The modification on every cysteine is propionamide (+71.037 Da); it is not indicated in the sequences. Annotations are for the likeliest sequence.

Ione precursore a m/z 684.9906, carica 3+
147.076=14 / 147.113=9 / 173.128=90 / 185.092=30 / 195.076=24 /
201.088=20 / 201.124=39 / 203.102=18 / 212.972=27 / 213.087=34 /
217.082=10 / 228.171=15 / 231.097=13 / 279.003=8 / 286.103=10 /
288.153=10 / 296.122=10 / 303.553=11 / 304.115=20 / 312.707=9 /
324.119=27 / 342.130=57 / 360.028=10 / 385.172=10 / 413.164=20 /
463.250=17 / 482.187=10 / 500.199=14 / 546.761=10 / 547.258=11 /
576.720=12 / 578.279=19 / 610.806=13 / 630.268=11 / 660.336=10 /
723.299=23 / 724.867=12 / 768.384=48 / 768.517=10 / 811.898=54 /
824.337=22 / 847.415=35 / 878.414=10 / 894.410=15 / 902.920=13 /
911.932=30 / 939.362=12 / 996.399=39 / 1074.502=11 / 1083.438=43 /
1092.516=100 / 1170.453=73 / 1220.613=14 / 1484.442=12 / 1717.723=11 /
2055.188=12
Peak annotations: y1 +K = 147.113; y4 +TSQ = 463.250; y5 +D = 578.279; y8 +STQ = 894.410; y10 +PT = 1092.516; y10++ = 546.761; y11 +K = 1220.613; y11++ = 610.806; y12++ +V = 660.336; y13++ +E = 724.867; y14++ +S = 768.384; y15++ +S = 811.898; y16++ +A = 847.415; y17++ +E = 911.932; b2 +ET = 231.097; y10-H2O = 1074.502; y17-H2O++ = 902.920; b2-H2O = 213.087; b3-H2O = 342.130; b4-H2O = 413.164; b5-H2O = 500.199; a2 = 203.102; internal EA = 201.088; internal SE = 217.082; internal VK = 228.171; internal SSE-H2O = 286.103; internal SSE = 304.115; internal PTSTQD = 630.268; y10++ iso1 = 547.258
Peptide matches:
* ETEASSEVKPTSTQDTSQK	firm
Formula: C82H137N23O38
Calculated mass: 2051.9495 Da
Mass error: +0.2 ppm
Share of listed intensity explained: 52%
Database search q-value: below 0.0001
Protein's organism: Bos taurus
Observed mass: 2051.950 Da
Residues the ladder does not order: E1-T2, P10-T11, S12-Q14, T16-Q18
Further peaks fit a co-eluting peptide: SLSSGDTGECTDK [z=2] - b2 = 201.124; b3 = 288.153; y6 = 723.299; y9 = 996.399; y11 = 1170.453

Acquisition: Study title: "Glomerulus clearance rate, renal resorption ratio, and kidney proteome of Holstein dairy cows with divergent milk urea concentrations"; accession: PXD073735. Species: Bos taurus. The protease used was trypsin. Instrument for these spectra: Q Exactive HF.